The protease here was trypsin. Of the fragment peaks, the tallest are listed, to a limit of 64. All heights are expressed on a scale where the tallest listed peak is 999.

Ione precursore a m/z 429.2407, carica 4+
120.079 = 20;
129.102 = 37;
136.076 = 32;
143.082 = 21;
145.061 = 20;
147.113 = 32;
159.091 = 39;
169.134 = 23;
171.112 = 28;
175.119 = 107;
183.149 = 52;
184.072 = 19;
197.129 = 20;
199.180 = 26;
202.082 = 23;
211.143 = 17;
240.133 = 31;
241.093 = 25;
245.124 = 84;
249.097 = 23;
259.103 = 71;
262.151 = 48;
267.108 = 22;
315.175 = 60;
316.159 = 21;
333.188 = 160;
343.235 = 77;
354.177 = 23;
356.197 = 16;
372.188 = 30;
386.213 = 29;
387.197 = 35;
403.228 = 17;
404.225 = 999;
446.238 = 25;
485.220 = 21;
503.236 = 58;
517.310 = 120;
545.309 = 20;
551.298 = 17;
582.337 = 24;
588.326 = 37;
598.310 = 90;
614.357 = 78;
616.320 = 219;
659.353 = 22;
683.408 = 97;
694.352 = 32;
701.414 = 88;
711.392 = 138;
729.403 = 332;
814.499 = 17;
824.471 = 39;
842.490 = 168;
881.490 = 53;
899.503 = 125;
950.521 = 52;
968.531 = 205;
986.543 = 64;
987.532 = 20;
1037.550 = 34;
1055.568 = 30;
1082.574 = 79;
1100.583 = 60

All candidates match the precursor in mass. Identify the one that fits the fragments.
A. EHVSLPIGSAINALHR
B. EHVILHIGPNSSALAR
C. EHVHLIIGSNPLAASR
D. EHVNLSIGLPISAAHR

Selected: C, EHVHLIIGSNPLAASR. Matching the b and y ions to the spectrum gives 3 for A, 7 for B, 14 for C and 2 for D.

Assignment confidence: very high, 99%
Fragment assignments: 143.082 [int. AA], 145.061 [int. GS], 171.112 [int. IG], 175.119 [y1], 183.149 [int. PL-CO], 184.072 [int. SN-H2O], 202.082 [int. SN], 211.143 [int. PL], 241.093 [int. GSN-H2O], 245.124 [y2-NH3], 249.097 [b2-H2O], 259.103 [int. GSN], 262.151 [y2], 267.108 [b2], 315.175 [y3-H2O], 316.159 [y3-NH3], 333.188 [y3], 356.197 [b6-H2O(2+)], 372.188 [int. IGSN], 386.213 [y4-H2O], 387.197 [y4-NH3], 404.225 [y4], 485.220 [b4-H2O], 503.236 [b4], 517.310 [y5], 588.326 [a5], 598.310 [b5-H2O], 614.357 [y6], 616.320 [b5], 711.392 [b6-H2O], 729.403 [b6], 824.471 [b7-H2O], 842.490 [b7], 899.503 [b8], 968.531 [b9-H2O], 986.543 [b9], 1082.574 [b10-H2O], 1100.583 [b10]